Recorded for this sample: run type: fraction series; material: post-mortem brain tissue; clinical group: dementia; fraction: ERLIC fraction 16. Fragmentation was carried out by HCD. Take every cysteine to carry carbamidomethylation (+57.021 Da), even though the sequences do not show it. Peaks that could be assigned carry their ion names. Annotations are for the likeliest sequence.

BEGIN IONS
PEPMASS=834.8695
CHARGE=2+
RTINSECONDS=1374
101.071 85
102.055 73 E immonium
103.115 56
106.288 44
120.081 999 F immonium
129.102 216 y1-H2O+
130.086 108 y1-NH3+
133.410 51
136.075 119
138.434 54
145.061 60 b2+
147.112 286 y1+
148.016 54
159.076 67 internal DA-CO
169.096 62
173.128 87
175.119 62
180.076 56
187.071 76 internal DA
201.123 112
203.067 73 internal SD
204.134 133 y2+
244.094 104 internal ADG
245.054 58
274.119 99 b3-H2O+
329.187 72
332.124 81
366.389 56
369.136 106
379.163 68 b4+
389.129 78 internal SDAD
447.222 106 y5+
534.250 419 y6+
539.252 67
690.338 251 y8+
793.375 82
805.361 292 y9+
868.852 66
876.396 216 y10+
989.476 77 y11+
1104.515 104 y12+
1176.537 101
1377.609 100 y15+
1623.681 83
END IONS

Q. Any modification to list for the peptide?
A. Nope.

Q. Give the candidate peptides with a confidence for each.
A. GSFSDADLADGVSGGEGK, 0.99